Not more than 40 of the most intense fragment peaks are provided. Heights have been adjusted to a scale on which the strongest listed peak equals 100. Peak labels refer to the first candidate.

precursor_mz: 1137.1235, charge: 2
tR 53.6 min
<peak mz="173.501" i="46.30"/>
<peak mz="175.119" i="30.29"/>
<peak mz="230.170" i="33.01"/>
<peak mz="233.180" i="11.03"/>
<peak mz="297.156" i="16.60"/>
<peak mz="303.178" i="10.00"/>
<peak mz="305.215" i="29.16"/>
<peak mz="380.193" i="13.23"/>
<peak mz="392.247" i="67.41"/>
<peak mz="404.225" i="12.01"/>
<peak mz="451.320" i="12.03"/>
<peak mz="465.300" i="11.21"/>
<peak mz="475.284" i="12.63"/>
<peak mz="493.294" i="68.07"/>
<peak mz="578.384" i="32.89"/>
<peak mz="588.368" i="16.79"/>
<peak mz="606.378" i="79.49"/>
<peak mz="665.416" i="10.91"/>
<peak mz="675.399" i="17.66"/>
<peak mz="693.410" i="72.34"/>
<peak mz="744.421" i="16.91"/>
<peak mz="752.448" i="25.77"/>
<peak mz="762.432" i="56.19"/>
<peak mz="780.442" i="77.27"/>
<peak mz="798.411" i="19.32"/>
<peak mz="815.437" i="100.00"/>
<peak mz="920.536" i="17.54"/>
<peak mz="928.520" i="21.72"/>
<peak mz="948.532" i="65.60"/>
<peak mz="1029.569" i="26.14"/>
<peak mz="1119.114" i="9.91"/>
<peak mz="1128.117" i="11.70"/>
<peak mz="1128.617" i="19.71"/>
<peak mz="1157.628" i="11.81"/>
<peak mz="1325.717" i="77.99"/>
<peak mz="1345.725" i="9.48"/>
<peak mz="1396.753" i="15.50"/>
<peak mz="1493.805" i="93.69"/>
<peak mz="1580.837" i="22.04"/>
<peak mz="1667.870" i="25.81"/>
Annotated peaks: 175.12: y1 +R, 303.18: y2 +Q, 404.23: y3 +T, 815.44: y7, 928.52: y8 +L, 1029.57: y9 +T, 1157.63: y10 +Q, 1325.72: y12 +PA, 1396.75: y13 +A, 1493.81: y14 +P, 1580.84: y15 +S, 1667.87: y16 +S, 392.25: b1 +(+304.21)-S, 493.29: b2 +T, 606.38: b3 +L, 693.41: b4 +S, 780.44: b5 +S, 948.53: b7 +PA, 1345.73: b11, 798.41: y7-NH3, 475.28: b2-H2O, 588.37: b3-H2O, 675.40: b4-H2O, 762.43: b5-H2O, 465.30: a2, 578.38: a3, 665.42: a4, 752.45: a5, 920.54: a7, 1128.12: precursor-H2O^2+, 1128.62: precursor-NH3^2+, 297.16: internal PAQ, 305.22: intact tag
Peptide matches:
#1 (+304.21)-STLSSPAPAQTLPNSITQR | confident, 99%
PTMs: a TMTpro tag on the N-terminus
Elemental formula: C91[13C]7H166N26[15N]2O33
Mass error: -1.0 ppm
Explained intensity: 89%
Bonds covered: 14 of 18
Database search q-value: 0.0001
Order taken from the database: P8-A9, P13-I16

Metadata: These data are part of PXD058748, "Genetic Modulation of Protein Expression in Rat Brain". The sample was obtained from Rattus norvegicus. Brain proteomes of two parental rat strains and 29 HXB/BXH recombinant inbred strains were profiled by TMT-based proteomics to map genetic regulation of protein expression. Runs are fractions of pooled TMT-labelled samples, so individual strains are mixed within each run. Conditions of this sample: material: whole brain. Proteins were proteolysed with trypsin. Spectra from Orbitrap Fusion, fragmentation method HCD.